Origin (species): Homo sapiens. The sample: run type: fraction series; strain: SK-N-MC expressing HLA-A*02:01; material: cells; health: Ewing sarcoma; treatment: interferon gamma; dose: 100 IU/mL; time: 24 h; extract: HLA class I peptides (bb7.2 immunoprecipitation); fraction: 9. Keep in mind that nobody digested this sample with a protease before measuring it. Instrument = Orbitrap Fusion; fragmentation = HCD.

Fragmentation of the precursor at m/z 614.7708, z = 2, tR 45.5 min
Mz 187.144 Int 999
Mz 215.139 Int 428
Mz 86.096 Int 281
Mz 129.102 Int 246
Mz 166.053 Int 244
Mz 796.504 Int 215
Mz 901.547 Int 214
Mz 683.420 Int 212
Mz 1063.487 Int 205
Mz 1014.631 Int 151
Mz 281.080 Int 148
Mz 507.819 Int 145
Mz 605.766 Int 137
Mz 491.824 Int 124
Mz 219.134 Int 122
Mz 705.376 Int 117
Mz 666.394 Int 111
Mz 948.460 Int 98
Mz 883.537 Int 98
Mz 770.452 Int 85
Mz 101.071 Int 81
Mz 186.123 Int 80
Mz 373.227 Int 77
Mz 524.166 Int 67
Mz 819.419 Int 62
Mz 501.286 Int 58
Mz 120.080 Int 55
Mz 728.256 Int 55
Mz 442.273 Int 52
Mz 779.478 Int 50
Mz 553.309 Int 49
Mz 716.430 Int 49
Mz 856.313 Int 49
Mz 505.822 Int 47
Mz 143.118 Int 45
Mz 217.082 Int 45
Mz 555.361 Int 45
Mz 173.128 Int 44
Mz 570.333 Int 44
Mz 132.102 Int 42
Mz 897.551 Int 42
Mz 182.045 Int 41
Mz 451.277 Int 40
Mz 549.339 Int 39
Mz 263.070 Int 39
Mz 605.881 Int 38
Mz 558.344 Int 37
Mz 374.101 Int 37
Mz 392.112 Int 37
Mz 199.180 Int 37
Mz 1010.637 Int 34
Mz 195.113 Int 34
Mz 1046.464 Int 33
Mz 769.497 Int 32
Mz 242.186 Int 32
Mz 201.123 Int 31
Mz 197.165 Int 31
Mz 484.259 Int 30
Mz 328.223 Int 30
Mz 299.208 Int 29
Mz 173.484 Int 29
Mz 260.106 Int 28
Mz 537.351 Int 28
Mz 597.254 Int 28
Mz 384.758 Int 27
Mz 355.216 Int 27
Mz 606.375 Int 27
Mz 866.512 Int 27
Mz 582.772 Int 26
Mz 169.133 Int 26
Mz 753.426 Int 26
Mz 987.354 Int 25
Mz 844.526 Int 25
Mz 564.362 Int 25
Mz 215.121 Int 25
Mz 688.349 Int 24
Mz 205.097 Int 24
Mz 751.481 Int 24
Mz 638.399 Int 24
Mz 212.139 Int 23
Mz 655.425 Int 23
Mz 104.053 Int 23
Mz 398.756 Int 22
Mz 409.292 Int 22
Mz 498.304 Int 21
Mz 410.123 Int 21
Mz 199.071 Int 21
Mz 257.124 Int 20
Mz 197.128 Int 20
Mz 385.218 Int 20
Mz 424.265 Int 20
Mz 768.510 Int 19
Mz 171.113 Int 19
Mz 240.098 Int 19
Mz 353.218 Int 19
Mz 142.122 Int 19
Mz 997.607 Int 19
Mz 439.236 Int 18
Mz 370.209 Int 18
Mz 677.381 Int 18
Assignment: KLMQGFNEDM(ox)
Confidence: 0.99
Not ruled out: none found
Mods: oxidation on M10
Molecular formula: C51H81N13O18S2
Calculated monoisotopic mass: 1227.5264 Da
Error: +0.5 ppm
Share of listed intensity explained: 30%
Backbone bonds with an ion: 7 of 9
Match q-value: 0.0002
Protein match: Histone acetyltransferase type B catalytic subunit (HAT1, O14929)
Order not shown by the fragments: K1-L2, G5-F6
Ion assignments: 86.096 is immonium L/I, 101.071 is immonium Q, 104.053 is immonium M, 120.080 is immonium F, 166.053 is y1, 217.082 is y2-CH4SO, 242.186 is b2, 263.070 is y2-H2O, 281.080 is y2, 355.216 is b3-H2O, 373.227 is b3, 392.112 is y3-H2O, 410.123 is y3, 484.259 is b4-NH3, 501.286 is b4, 524.166 is y4, 582.772 is precursor-CH4SO^2+, 605.766 is precursor-H2O^2+, 677.381 is a6, 688.349 is b6-NH3, 705.376 is b6, 728.256 is y6, 819.419 is b7, 856.313 is y7, 948.460 is b8, 987.354 is y8, 1046.464 is b9-NH3, 1063.487 is b9
Apparently also in the isolation window: TLIGKKQQISL (2+), giving 132.102 is y1, 215.139 is b2, 219.134 is y2, 328.223 is b3, 716.430 is y6, 769.497 is b7, 844.526 is y7, 897.551 is b8, 901.547 is y8, 1010.637 is b9, 1014.631 is y9